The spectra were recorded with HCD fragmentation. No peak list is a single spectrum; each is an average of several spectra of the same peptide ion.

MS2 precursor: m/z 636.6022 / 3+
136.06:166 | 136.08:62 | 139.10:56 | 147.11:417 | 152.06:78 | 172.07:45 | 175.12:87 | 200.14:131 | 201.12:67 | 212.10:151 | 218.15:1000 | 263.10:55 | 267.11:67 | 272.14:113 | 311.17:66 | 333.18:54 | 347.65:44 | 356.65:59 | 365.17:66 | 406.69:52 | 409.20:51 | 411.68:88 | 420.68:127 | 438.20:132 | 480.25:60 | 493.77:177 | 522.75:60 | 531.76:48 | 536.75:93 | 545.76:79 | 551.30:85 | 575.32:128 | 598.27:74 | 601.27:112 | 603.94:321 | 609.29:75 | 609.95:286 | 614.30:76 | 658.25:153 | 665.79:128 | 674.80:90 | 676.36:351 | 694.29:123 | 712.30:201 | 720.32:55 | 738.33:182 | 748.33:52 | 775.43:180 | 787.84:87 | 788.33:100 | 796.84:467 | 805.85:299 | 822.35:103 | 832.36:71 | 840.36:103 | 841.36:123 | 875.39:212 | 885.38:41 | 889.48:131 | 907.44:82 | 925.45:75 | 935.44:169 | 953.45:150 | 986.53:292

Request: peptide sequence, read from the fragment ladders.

The precursor is at m/z 636.6022, its charge is 3+, and its neutral mass is 1906.785 Da.

With water plus a proton (19.018) as the starting point, the y ladder from the C-terminus reads:
y1 147.11: +128.09 = K
y2 218.15: +71.04 = A
y3 333.18: +115.03 = D
y4 480.25: +147.07 = F
y5 609.29: +129.04 = E
y6 738.33: +129.04 = E
Subtracting the last y ion from MH+: 1169.46 = a gap of unknown composition

b ions: N-terminus first, starting mass one proton (1.007):
b2 272.14: +271.13 = a mass that would fit D + R
b3 409.20: +137.06 = H
b? 712.30: +303.10 = a gap of unknown composition
b? 840.36: +128.06 = Q
b? 953.45: +113.09 = L/I

Between the cleavages of b 953.45 and y 738.33, by the precursor mass: 217.02 = H(+79.97)

Sequence with mass gaps: [gap 271.13]H[gap 303.10]QLH[+79.9663]EEFDAK. Leu and Ile weigh the same, so both are written L.

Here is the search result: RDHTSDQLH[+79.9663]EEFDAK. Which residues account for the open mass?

The gap of 271.13 is RD, calculated 271.128.
The gap of 303.10 is TSD, calculated 303.107.
Its calculated mass is 1906.785 Da, and the precursor gives 1906.785.

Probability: 0.99
Assignments:
  218.15 y2
  147.11 y1
  603.94 precursor-H3PO4+++
  712.30 b6
  738.33 y6
  935.44 b8-H2O
  953.45 b8
  200.14 y2-H2O
  420.68 b7++
  694.29 b6-H2O
  272.14 b2
  840.36 b7
  822.35 b7-H2O
  411.68 b7-H2O++
  925.45 a8
  609.29 y5
  201.12 y2-NH3
  480.25 y4
  356.65 b6++
  263.10 internal-FD
  720.32 y6-H2O
  333.18 y3
  409.20 b3
  347.65 b6-H2O++